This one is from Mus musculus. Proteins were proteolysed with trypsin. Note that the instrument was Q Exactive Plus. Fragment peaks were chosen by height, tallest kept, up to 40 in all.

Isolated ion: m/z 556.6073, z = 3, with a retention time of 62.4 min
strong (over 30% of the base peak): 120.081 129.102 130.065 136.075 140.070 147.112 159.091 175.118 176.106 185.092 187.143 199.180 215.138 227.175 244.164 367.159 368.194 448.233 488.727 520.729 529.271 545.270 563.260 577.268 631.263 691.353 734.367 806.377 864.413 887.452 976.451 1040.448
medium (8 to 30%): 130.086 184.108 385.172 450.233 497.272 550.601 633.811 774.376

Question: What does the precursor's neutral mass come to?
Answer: Mass (neutral) 1666.800 Da, computed as (m/z − 1.00728) × 3.

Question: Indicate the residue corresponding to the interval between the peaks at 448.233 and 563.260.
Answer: Subtraction gives 115.027, which matches the residue mass of aspartate (D) (115.027).

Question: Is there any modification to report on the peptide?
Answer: Yes, it carries oxidation on M8 and carbamidomethylation on C12.

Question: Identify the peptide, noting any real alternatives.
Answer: {"QTATILSM[Oxidation]DKDC[Carbamidomethyl]LR": 0.99}

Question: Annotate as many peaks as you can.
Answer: y9++ 577.268 | y1 175.118 | y8++ 520.729 | y9-CH4SO++ 545.270 | y4 563.260 | y8-CH4SO++ 488.727 | y8-CH4SO 976.451 | y6 806.377 | y3 448.233 | y5 691.353 | y8 1040.448 | b5-H2O 497.272 | parent-H2O+++ 550.601 | b4-NH3 385.172 | y10++ 633.811

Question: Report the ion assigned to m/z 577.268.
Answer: The signal at m/z 577.268 is annotated y9++: the last 9 residues (LSMDKDCLR), charge 2+.

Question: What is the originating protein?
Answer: GTP-binding protein 1 (Gtpbp1, O08582), residues 520 to 533.